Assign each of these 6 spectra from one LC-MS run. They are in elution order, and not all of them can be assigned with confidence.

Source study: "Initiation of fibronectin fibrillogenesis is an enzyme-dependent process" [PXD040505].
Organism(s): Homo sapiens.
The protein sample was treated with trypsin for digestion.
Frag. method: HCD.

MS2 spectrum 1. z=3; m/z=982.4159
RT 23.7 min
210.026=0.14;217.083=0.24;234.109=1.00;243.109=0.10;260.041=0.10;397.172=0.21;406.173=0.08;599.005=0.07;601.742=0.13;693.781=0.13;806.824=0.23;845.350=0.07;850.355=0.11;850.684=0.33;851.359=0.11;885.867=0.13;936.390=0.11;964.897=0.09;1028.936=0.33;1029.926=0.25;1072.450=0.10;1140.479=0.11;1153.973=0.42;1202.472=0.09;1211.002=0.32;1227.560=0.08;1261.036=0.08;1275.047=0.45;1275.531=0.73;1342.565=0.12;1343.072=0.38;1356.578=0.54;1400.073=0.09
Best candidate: C[Carbamidomethyl]DNC[Carbamidomethyl]RRPGGEPSPEGTTGQSYNQYSQ
Match probability: 0.99
Mass error: +5.4 ppm | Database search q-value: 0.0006 | Source protein: Fibronectin (FN1, P02751) | Residues: 2421-2446 | Peptide ends: one end was not made by the enzyme | Residues whose order the peaks leave open: C1-E10, P11-S12, P13-E14, G15-T16
Peaks accounted for: y2-NH3 = 217.083, y2 = 234.109, internal-NQ = 243.109, y3 = 397.172, internal-YNQ = 406.173, b10 2+ = 601.742, b12 2+ = 693.781, b14 2+ = 806.824, b16 2+ = 885.867, b17 2+ = 936.390, b18 2+ = 964.897, b19 2+ = 1028.936, b20 2+ = 1072.450, b21 2+ = 1153.973, b10 = 1202.472, b22 2+ = 1211.002, b23 2+ = 1275.047, b24 2+ = 1356.578, b25 2+ = 1400.073

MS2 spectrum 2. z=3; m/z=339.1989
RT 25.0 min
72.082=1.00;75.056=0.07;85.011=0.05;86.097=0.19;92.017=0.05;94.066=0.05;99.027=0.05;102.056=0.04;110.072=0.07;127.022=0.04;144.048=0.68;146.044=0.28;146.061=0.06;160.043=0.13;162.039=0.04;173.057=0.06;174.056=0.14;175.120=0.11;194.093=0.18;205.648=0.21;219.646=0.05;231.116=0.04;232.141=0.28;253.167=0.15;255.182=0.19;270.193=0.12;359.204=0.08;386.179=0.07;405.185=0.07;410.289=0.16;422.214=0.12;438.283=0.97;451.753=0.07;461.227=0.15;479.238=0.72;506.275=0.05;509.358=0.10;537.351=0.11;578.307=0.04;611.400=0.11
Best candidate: IRPAVGW[Trp->Kynurenin]GR
Match probability: 0.90
Mass error: +2.5 ppm | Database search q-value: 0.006 | Source protein: Lysyl oxidase homolog 3 (LOXL3, P58215) | Residues: 171-179 | Residues whose order the peaks leave open: P3-A4
Peaks accounted for: immonium V = 72.082, immonium L/I = 86.097, y1 = 175.120, b4 2+ = 219.646, y2 = 232.141, b2-NH3 = 253.167, b2 = 270.193, y3-NH3 = 405.185, a4 = 410.289, y3 = 422.214, b4 = 438.283, y8 2+ = 451.753, y4-H2O = 461.227, y4 = 479.238, a5 = 509.358, b5 = 537.351, y5 = 578.307

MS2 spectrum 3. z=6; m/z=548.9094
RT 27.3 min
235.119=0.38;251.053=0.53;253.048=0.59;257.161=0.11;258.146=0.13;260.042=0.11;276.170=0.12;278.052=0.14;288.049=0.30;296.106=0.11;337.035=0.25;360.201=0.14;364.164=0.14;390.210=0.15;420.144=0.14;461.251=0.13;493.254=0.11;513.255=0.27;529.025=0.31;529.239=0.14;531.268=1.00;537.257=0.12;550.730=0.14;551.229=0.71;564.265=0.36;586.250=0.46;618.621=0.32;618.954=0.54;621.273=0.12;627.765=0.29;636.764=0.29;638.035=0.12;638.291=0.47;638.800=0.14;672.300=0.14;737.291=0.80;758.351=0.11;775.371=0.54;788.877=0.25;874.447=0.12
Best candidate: GEFKC[Carbamidomethyl]DPHEATC[Carbamidomethyl]YDDGKTYHVGEQWQK via the M+3 peak
Match probability: 0.90
Source protein: Fibronectin (FN1, P02751) | Residues: 2375-2401 | Residues whose order the peaks leave open: G1-D6, P7-E9, D14-H20, G22-Q24, W25-K27
Peaks accounted for: y2-H2O = 257.161, y2-NH3 = 258.146, internal-PHE = 364.164, y3 = 461.251, b9 2+ = 550.730, internal-FKC[Carbamidomethyl]D = 551.229, y14 3+ = 564.265, b10 2+ = 586.250, y15 3+ = 618.621, y15 3+ isotope = 618.954, b11-H2O 2+ = 627.765, b11 2+ = 636.764, b6 = 737.291, y6-NH3 = 758.351, y6 = 775.371, y7 = 874.447

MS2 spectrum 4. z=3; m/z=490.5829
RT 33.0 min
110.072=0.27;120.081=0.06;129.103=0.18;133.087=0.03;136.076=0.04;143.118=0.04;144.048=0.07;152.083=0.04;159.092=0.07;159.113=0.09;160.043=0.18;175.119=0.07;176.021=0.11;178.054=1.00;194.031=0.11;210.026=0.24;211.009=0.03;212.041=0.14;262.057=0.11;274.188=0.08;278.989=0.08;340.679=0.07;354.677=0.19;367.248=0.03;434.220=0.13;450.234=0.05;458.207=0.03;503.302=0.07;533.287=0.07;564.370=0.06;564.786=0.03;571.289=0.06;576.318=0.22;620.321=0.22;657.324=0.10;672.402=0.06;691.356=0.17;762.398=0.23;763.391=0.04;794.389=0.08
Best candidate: [Formyl]-KWDLHAASVVC[Carbamidomethyl]R
Match probability: 0.75
Peaks accounted for: immonium H = 110.072, a1 = 129.103, immonium W = 159.092, y1 = 175.119, b5 2+ = 354.677, y3 = 434.220, y8 2+ = 450.234, b3 = 458.207, y4 = 533.287, b4 = 571.289, y5 = 620.321, y11 2+ = 657.324, y6 = 691.356, y7 = 762.398

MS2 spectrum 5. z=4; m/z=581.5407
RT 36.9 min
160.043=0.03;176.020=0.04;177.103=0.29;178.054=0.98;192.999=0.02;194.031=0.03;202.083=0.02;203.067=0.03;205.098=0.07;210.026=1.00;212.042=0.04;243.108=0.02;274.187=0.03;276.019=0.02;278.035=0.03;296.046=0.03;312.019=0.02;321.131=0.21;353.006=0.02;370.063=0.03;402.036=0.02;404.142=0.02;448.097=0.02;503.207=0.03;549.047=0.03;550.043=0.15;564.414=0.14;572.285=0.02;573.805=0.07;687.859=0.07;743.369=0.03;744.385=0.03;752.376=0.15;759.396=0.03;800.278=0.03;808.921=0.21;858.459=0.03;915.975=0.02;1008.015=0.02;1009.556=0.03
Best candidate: GFSDSNVIEVEHHLQVEEVR
Match probability: 0.90
Mass error: +4.2 ppm | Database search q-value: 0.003 | Source protein: Lysyl oxidase homolog 3 (LOXL3, P58215) | Residues: 151-170 | Peptide ends: one end was not made by the enzyme | Residues whose order the peaks leave open: G1-F2, S3-N6, V10-E11, H13-L14, Q15-E18, V19-R20
Peaks accounted for: a2 = 177.103, b2 = 205.098, y2 = 274.187, internal-SDSN = 404.142, y9 2+ = 573.805, y11 2+ = 687.859, y12-H2O 2+ = 743.369, y12 2+ = 752.376, y6 = 759.396, y13 2+ = 808.921, y14 2+ = 858.459, y8 = 1009.556

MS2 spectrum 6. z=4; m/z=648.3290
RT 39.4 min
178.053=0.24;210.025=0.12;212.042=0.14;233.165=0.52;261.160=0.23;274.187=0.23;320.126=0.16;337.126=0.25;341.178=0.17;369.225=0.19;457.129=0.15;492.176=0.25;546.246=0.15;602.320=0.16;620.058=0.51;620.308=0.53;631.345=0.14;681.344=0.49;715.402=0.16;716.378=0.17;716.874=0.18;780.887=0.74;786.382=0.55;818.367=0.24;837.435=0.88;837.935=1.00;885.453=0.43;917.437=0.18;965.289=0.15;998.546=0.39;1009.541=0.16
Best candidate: LPGFSDSNVIEVEH[Carbamidomethyl]HLQVEEVR
Match probability: 0.30
Peaks accounted for: y2 = 274.187, y9 2+ = 602.320, y21 4+ = 620.058, y21 4+ isotope = 620.308, y5 = 631.345, y11 2+ = 716.378, y11 2+ isotope = 716.874, y12 2+ = 780.887, b8 = 818.367, y13 2+ = 837.435, y13 2+ isotope = 837.935, b9 = 917.437, y8 = 1009.541